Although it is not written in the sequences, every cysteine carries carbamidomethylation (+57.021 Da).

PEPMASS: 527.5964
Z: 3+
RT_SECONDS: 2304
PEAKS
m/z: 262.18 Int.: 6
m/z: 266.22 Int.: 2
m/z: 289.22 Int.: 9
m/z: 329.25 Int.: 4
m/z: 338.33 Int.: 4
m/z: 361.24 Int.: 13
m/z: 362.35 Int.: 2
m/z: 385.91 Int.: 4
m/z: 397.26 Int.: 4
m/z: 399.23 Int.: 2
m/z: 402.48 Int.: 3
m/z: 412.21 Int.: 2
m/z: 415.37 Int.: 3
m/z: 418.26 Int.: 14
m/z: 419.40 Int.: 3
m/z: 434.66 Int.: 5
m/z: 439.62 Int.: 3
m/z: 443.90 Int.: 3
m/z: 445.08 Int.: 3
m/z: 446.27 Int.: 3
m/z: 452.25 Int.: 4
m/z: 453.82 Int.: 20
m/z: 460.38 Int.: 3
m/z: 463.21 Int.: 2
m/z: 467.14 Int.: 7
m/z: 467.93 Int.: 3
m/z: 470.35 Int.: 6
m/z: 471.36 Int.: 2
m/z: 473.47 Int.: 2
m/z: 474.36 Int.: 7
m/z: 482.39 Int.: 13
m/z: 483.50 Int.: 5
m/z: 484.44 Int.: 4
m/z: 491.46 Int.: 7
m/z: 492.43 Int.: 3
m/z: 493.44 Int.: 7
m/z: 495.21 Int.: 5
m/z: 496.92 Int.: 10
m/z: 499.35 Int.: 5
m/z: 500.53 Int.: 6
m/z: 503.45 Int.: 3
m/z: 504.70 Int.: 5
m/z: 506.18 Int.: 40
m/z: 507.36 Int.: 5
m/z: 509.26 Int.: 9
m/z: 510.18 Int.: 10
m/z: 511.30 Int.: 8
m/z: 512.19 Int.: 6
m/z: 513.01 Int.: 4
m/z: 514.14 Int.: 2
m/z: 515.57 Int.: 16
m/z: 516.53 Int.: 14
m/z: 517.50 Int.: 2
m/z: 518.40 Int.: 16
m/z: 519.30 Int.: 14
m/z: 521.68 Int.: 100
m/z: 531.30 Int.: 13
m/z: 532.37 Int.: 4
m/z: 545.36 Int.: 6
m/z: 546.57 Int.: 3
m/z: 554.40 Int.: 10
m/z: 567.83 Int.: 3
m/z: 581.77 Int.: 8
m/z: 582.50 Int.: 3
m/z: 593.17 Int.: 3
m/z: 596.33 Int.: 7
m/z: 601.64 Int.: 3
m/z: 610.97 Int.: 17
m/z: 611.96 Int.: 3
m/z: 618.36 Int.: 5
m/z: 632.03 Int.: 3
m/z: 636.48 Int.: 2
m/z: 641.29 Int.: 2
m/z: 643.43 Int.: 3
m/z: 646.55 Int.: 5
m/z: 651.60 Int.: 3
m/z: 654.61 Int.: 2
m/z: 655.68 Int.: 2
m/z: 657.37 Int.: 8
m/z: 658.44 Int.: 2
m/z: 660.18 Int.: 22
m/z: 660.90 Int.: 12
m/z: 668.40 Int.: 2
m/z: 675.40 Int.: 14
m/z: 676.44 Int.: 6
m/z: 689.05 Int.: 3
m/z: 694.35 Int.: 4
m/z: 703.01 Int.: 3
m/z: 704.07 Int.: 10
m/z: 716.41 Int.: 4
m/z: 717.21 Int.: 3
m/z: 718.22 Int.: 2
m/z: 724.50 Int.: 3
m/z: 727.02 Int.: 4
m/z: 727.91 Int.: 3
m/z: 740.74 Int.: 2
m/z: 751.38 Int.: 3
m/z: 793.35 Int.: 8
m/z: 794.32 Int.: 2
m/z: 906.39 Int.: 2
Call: KMM(ox)ADEALGSGLVSR [0.65] or KM(ox)MADEALGSGLVSR [0.30]
Too few site-determining ions to place the modification firmly.
Peak labels (top candidate):
262.18	y(2)
361.24	y(3)
362.35	y(3) isotope
453.82	b(8)^2+
474.36	y(4)
482.39	b(9)^2+
521.68	prec-H2O^3+
531.30	y(5)
532.37	y(5) isotope
554.40	b(11)^2+
593.17	b(5)
610.97	b(12)^2+
618.36	y(6)
660.18	b(13)^2+
675.40	y(7)
676.44	y(7) isotope
704.07	b(14)^2+
793.35	b(7)
794.32	b(7) isotope
906.39	b(8)

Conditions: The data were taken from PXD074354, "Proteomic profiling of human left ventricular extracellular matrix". Taxon: Homo sapiens. Experimental condition: material: decellularized left ventricular extracellular matrix (pooled). Digestion protease: trypsin. Data were collected with CID fragmentation on LTQ Orbitrap. Fragment masses are of low resolution, good to about 0.5 m/z.